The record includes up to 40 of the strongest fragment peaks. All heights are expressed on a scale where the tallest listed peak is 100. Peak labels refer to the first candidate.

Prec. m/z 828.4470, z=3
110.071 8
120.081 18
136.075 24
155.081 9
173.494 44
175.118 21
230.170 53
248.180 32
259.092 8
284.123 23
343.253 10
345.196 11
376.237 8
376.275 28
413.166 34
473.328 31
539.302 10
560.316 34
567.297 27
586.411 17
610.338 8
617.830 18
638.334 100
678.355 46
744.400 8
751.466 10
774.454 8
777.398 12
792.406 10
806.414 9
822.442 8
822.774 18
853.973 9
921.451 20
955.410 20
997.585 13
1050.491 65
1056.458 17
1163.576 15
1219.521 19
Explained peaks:
  175.118 y1
  560.316 y10 2+
  617.830 y11 2+
  853.973 y13 2+
  345.196 b1
  777.398 b5
  822.442 p-H2O 3+
  822.774 p-NH3 3+
  120.081 imm. F
  230.170 tag ion
Hits: {"(tmt)-DGFIDK(tmt)N(deam)DLRDTFAALGR": "favoured, 80%"}
Observed mass: 2482.319 Da

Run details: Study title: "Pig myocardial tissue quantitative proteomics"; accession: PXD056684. The sample analysed here came from Sus scrofa domesticus. Proteolysis was carried out with trypsin. Measured on Orbitrap Fusion (HCD).